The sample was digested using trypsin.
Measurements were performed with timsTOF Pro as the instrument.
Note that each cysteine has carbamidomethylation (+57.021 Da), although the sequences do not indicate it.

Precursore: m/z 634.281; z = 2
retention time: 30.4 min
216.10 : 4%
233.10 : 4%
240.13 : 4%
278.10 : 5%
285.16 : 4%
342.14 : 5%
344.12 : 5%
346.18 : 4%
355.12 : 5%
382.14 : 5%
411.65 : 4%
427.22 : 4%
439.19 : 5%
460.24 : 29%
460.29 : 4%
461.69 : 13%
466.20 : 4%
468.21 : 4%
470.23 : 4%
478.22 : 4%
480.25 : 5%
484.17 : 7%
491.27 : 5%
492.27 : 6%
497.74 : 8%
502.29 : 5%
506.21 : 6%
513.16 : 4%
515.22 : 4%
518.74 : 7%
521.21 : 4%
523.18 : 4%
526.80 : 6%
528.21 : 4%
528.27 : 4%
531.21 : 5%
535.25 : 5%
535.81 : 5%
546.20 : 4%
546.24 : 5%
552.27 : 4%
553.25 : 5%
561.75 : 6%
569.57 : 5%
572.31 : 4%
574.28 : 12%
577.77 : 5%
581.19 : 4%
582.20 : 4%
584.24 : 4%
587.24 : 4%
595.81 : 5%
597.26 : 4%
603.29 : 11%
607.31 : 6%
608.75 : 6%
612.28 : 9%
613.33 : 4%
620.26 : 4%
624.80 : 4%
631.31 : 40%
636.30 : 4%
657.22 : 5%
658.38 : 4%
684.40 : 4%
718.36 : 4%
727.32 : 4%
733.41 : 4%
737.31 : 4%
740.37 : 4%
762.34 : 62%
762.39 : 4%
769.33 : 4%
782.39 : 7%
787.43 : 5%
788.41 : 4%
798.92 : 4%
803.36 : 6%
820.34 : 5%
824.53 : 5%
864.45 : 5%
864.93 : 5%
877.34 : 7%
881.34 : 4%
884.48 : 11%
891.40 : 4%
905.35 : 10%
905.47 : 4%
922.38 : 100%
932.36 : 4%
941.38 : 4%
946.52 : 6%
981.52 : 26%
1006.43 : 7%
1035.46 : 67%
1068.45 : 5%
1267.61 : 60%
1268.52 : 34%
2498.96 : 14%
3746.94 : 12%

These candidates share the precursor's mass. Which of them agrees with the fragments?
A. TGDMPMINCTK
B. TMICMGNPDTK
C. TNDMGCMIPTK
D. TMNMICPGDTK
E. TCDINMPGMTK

Answer: B
b and y ions matched to peaks: 1 for A, 11 for B, 1 for C, 3 for D and 0 for E.

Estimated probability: 99%
Fragment annotation: b2 = 233.10 | b3 = 346.18 | y4 = 460.24 | y8^2 = 461.69 | a4 = 478.22 | b4 = 506.21 | y5 = 574.28 | y6 = 631.31 | y7 = 762.34 | b8 = 905.35 | y8 = 922.38 | y9 = 1035.46